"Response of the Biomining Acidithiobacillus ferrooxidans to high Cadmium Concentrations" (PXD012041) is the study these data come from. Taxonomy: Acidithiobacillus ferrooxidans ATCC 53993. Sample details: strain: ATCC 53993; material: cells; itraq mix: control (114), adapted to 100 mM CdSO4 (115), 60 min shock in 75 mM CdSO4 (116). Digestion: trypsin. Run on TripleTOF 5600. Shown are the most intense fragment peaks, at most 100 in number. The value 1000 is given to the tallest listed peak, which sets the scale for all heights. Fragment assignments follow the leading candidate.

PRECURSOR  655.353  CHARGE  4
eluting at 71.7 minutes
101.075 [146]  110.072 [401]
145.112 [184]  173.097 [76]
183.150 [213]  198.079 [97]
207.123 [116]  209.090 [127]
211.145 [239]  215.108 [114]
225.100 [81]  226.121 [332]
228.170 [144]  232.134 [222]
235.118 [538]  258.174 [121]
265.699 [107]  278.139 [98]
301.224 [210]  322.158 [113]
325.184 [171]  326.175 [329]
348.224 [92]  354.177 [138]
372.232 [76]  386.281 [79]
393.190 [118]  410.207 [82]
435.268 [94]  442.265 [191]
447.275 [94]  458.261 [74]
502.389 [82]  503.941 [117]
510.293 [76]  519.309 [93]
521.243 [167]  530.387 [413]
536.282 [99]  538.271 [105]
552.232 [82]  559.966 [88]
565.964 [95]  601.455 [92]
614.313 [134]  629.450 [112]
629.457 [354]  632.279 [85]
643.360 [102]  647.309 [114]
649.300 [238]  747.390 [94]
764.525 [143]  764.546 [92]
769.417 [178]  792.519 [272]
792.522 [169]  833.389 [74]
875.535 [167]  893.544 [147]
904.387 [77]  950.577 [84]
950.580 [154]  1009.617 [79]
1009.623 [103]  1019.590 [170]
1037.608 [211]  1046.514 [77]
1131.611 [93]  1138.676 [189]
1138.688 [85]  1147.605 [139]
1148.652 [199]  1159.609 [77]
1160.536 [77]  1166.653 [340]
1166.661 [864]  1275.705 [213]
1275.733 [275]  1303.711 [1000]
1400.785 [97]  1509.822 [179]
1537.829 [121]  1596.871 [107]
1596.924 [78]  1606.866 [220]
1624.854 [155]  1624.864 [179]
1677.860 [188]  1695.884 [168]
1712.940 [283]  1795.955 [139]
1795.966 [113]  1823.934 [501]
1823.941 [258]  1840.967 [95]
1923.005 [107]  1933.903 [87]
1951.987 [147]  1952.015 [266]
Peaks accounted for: y2 +NV 232.134, y4 +PL 442.265, b2 +[+144.1021]-LK[+144.1021] 530.387, b2++ 265.699, b3 +V 629.457, b4 +Y 792.522, b6 +TG 950.580, b7 +S 1037.608, b7++ 519.309, b8 +E 1166.661, b9 +H 1303.711, b10 +P 1400.785, b11 +H 1537.829, b11++ 769.417, b12 +S 1624.864, b13 +A 1695.884, b13+++ 565.964, b14 +Q 1823.941, b15 +Q 1952.015, b8-H2O 1148.652, b9-H2O++ 643.360, b12-H2O 1606.866, a2 502.389, a3 601.455, a4 764.525, a7 1009.623, a12 1596.871, a14 1795.955, internal-PLN 325.184, internal-QQP 354.177, internal-PHSAQ 521.243, internal-PHSAQQ 649.300, imm H 110.072
Possible sequences:
#1 [+144.1021]-LK[+144.1021]VYTGSEHPHSAQQPQPLNV: 0.99
Calculated mass: 2617.3856 Da; From protein: Large ribosomal subunit protein uL13 (rplM, B5EQH8); Residues: 122-142; Taxon: Acidithiobacillus ferrooxidans; Observed mass: 2617.383 Da; Stretches of unproven order: L1-K2, T5-G6, P16-Q17, P18-L19, N20-V21